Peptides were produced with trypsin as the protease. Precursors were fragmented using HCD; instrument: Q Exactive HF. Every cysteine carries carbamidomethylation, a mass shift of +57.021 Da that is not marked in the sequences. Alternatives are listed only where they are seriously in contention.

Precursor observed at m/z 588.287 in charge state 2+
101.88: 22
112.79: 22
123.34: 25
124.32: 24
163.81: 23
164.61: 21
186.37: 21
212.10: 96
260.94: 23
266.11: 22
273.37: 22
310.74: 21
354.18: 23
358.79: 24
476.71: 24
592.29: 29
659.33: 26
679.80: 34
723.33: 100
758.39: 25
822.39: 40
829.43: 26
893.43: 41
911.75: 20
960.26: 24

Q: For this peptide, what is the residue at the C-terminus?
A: Arginine, R.

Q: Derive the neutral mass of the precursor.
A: Result 1174.559 Da; calc: (m/z − 1.00728) × 2.

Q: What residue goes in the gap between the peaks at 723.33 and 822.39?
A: With a residue mass of 99.07, valine (V) matches the gap of 99.06.

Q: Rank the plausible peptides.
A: NPAAVMGNM(ox)VR (0.98)

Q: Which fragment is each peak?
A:
  723.33 y(6)
  212.10 b(2)
  893.43 y(8)
  822.39 y(7)
  592.29 y(5)
  829.43 y(8)-64
  659.33 y(6)-64
  758.39 y(7)-64
  354.18 b(4)
  266.11 b(3)-17

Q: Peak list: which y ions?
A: y5, y6, y7 and y8.

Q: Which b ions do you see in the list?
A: b2 and b4.

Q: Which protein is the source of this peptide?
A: Slr1880 protein (slr1880, P73647), residues 66 to 76.